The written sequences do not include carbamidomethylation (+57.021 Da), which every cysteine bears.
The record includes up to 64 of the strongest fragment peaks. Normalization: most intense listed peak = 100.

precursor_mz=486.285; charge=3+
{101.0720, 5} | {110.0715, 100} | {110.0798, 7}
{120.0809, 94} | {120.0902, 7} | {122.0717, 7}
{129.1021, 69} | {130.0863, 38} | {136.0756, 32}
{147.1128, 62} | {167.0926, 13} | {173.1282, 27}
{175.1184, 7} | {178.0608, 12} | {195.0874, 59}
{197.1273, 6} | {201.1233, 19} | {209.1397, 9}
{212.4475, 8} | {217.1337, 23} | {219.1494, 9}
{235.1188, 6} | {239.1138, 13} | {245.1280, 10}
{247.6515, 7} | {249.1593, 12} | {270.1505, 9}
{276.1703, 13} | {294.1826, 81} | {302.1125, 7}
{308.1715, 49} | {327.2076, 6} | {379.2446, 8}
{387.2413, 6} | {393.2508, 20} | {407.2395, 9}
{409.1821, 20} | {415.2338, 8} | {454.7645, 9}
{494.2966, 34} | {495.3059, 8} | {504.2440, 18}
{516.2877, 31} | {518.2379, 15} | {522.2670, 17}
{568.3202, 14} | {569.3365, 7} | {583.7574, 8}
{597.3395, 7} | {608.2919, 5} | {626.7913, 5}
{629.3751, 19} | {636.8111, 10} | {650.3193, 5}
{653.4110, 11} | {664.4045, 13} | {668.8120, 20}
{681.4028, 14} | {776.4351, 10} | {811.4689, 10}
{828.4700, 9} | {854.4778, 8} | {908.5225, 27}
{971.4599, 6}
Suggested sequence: LSRPNIFILNNR
Match probability: 99%
Molecular formula: C65H109N21O17 | Calculated monoisotopic mass: 1455.8310 Da | Species: Mus musculus | Neutral mass: 1455.833 Da | Order not shown by the fragments: L1-S2, R3-N5, L9-N11
Annotation:
{101.0720, 5} <unassigned> | {110.0715, 100} <unassigned> | {110.0798, 7} <unassigned>
{120.0809, 94} <Imm-F> | {120.0902, 7} <unassigned> | {122.0717, 7} <unassigned>
{129.1021, 69} <unassigned> | {130.0863, 38} <unassigned> | {136.0756, 32} <unassigned>
{147.1128, 62} <unassigned> | {167.0926, 13} <unassigned> | {173.1282, 27} <a2>
{175.1184, 7} <y1> | {178.0608, 12} <unassigned> | {195.0874, 59} <unassigned>
{197.1273, 6} <unassigned> | {201.1233, 19} <b2> | {209.1397, 9} <unassigned>
{212.4475, 8} <unassigned> | {217.1337, 23} <unassigned> | {219.1494, 9} <unassigned>
{235.1188, 6} <unassigned> | {239.1138, 13} <unassigned> | {245.1280, 10} <unassigned>
{247.6515, 7} <unassigned> | {249.1593, 12} <unassigned> | {270.1505, 9} <unassigned>
{276.1703, 13} <unassigned> | {294.1826, 81} <unassigned> | {302.1125, 7} <unassigned>
{308.1715, 49} <unassigned> | {327.2076, 6} <unassigned> | {379.2446, 8} <unassigned>
{387.2413, 6} <unassigned> | {393.2508, 20} <unassigned> | {407.2395, 9} <unassigned>
{409.1821, 20} <unassigned> | {415.2338, 8} <unassigned> | {454.7645, 9} <unassigned>
{494.2966, 34} <unassigned> | {495.3059, 8} <unassigned> | {504.2440, 18} <unassigned>
{516.2877, 31} <y4> | {518.2379, 15} <unassigned> | {522.2670, 17} <unassigned>
{568.3202, 14} <b5> | {569.3365, 7} <unassigned> | {583.7574, 8} <unassigned>
{597.3395, 7} <unassigned> | {608.2919, 5} <unassigned> | {626.7913, 5} <unassigned>
{629.3751, 19} <y5> | {636.8111, 10} <unassigned> | {650.3193, 5} <unassigned>
{653.4110, 11} <a6> | {664.4045, 13} <unassigned> | {668.8120, 20} <unassigned>
{681.4028, 14} <b6> | {776.4351, 10} <y6> | {811.4689, 10} <unassigned>
{828.4700, 9} <b7> | {854.4778, 8} <unassigned> | {908.5225, 27} <unassigned>
{971.4599, 6} <unassigned>
Probably co-isolated: LGHVDQM[+15.9949]THPFGLTVFK, 4+, precursor 486.50. Ions: y1 147.1128, y2 294.1826, b3 308.1715, y3 393.2508, b4 407.2395, y4 494.2966, b5 522.2670, y6 664.4045, y7 811.4689, y8 908.5225

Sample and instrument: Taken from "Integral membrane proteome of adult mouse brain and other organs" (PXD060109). Organism: Mus musculus. Recorded for this sample: genotype: wild type; material: kidney; extract: integral membrane fraction (carbonate-extracted); time: adult. The digestion used trypsin.